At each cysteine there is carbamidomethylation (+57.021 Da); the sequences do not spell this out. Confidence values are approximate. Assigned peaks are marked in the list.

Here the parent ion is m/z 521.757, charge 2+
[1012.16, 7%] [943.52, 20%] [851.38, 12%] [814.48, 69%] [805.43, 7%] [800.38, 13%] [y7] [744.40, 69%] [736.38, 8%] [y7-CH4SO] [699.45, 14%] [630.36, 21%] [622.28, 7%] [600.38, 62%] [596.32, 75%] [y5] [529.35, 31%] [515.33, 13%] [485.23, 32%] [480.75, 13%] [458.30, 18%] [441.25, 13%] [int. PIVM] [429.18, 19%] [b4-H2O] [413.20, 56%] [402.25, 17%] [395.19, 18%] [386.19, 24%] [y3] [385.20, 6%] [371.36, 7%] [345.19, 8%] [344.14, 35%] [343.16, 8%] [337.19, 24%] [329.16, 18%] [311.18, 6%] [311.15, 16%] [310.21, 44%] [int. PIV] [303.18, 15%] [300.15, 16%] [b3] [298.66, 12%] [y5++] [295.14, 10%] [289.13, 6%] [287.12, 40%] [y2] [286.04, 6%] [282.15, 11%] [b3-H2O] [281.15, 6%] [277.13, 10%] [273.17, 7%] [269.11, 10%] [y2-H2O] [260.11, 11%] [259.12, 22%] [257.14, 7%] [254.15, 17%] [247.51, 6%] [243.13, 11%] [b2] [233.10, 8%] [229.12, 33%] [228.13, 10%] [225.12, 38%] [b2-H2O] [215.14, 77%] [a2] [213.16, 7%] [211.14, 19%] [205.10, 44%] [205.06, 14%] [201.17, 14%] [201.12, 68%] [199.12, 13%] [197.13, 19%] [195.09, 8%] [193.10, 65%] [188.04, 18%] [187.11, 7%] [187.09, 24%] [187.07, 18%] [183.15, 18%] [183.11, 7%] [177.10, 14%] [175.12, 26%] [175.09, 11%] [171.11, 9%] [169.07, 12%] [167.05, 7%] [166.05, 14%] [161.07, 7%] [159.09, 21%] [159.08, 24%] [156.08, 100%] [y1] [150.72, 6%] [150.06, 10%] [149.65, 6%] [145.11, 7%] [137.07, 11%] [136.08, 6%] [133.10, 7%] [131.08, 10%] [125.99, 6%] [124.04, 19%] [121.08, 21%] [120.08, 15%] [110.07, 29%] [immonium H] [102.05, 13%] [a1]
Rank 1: ELGM(ox)PIVMH (99%)
PTMs: oxidation on M4 | Monoisotopic mass: 1041.4987 Da | Share of listed intensity explained: 28% | Backbone bonds with an ion: 6 of 8 | From protein: Ribulose bisphosphate carboxylase large chain (rbcL, P34915) | Taxon: Physcomitrium patens | Neutral mass: 1041.499 Da | Order not fixed by the main ion series: E1-L2, P5-I6

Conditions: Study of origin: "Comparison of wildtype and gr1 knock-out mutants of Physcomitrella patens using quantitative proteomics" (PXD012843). Sample: Physcomitrium patens. Conditions of this sample: material: protonema; treatment: low light; mixed genotypes: wild type background (plastid roGFP2 sensor line) and gr1 knockout. The enzyme used for digestion was trypsin. Mass spectrometer: Q Exactive. Fragmentation method: HCD.